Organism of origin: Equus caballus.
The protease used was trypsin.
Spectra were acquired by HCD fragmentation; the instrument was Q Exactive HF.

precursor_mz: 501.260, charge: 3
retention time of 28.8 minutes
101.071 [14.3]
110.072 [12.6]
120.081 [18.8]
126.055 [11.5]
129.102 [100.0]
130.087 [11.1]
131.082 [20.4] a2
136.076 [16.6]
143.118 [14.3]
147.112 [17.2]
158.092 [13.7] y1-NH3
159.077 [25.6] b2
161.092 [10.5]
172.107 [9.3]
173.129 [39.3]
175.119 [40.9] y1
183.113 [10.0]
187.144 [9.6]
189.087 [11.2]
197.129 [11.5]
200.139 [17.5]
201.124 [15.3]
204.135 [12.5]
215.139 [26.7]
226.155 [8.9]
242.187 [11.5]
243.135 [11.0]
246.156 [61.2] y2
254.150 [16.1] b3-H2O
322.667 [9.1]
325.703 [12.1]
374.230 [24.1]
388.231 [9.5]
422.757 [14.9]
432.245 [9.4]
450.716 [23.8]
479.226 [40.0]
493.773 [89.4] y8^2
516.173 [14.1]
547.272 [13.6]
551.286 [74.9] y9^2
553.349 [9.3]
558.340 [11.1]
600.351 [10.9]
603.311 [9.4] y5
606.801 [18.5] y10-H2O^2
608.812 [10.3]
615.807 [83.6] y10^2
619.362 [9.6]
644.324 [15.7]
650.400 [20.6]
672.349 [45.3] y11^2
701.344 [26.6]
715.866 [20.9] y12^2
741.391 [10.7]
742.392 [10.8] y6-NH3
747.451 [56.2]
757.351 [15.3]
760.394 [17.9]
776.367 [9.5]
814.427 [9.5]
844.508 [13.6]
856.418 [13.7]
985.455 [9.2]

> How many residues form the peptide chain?
A total of 13 residues.

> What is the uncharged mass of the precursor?
Using (m/z − 1.00728) × 3, the mass is 1500.758 Da.

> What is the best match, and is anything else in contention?
  ASLEN(deam)NLREVEAR | 98%

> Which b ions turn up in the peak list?
b2.

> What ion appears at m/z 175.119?
That's y1 at m/z 175.119, in other words the last residue (R), charge 1+.

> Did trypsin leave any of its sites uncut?
After R8; 1 in total.

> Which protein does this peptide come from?
Keratin 18 (KRT18, A0A9L0QY80), residues 326 to 338 (other genes whose proteins hold it: 1).